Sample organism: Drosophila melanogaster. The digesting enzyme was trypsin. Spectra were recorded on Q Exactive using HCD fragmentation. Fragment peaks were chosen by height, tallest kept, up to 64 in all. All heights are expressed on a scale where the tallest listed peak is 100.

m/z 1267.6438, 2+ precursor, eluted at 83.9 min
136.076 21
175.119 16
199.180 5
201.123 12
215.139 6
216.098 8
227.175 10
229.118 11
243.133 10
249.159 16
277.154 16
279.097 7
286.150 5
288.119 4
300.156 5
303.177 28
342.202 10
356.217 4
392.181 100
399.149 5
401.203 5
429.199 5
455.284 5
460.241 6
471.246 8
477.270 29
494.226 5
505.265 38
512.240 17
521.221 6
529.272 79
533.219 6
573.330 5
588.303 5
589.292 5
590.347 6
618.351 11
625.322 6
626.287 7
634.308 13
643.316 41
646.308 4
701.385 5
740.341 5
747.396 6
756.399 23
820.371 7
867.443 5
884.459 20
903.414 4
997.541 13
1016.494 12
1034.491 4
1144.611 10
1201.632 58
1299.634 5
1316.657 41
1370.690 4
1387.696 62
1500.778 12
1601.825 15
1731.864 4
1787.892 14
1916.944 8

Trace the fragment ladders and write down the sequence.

Taking the precursor at m/z 1267.6438 with its charge of 2+, we get a neutral mass of 2533.273 Da.

y fragments, read from the C-terminus, starting with one water and one proton (19.018):
y1 175.119: +156.101 = R
y2 303.177: +128.058 = Q
y4 529.272: +226.095 = perhaps E + P (order unknown)
y5 643.316: +114.044 = N
y6 756.399: +113.083 = L/I
y7 884.459: +128.060 = Q
y8 997.541: +113.082 = L/I
y9 1144.611: +147.070 = F
y10 1201.632: +57.021 = G
y11 1316.657: +115.025 = a mass that would fit D
y12 1387.696: +71.039 = A
y13 1500.778: +113.082 = L/I
y14 1601.825: +101.047 = T
y? 1787.892: +186.067 = perhaps W, or A + D, or E + G (order unknown)
y? 1916.944: +129.052 = E
From the final y ion to the whole peptide (MH+): 617.34 = unidentified residues

Take a proton (1.007) as the start and read the b series from the N-terminus:
b2 277.154: +276.147 = perhaps L/I + Y (order unknown)
b3 392.181: +115.027 = D
b4 505.265: +113.084 = L/I
b5 618.351: +113.086 = L/I
b6 747.396: +129.045 = E

Putting the steps together: [276.147]DLLE[186.067]TLA[115.025]GFLQLN[226.095]QR. This is not a full sequence. Mass does not tell L from I, so L stands for either.

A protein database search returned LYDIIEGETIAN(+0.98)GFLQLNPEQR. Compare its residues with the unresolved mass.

LY accounts for the 276.147 gap (calc. 276.147).
GE accounts for the 186.067 gap (calc. 186.064).
N(+0.98) accounts for the 115.025 gap (calc. 115.027).
PE accounts for the 226.095 gap (calc. 226.095).
Calculated mass 2533.270 Da; observed 2533.273 Da.

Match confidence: firm
Peak identities:
| m/z | ion |
|---|---|
| 392.181 | b3 |
| 529.272 | y4 |
| 1387.696 | y12 |
| 1201.632 | y10 |
| 643.316 | y5 |
| 1316.657 | y11 |
| 505.265 | b4 |
| 477.270 | a4 |
| 303.177 | y2 |
| 756.399 | y6 |
| 136.076 | immonium Y |
| 884.459 | y7 |
| 175.119 | y1 |
| 277.154 | b2 |
| 249.159 | a2 |
| 1601.825 | y14 |
| 1787.892 | y16 |
| 997.541 | y8 |
| 1016.494 | b9-H2O |
| 1500.778 | y13 |
| 201.123 | internal-DI-CO |
| 229.118 | internal-DI |
| 618.351 | b5 |
| 243.133 | internal-IE |
| 342.202 | internal-DII |
| 227.175 | internal-II |
| 1144.611 | y9 |
| 1916.944 | y17 |
| 471.246 | internal-DIIE |
| 626.287 | y5-NH3 |
| 279.097 | internal-YD |
| 747.396 | b6 |
| 215.139 | internal-TI |
| 429.199 | internal-IEGE |
| 1299.634 | y11-NH3 |
| 286.150 | y2-NH3 |
| 300.156 | internal-IEG |
| 199.180 | internal-II-CO |
| 401.203 | internal-GETI |
| 356.217 | internal-IIE |
| 288.119 | internal-GET |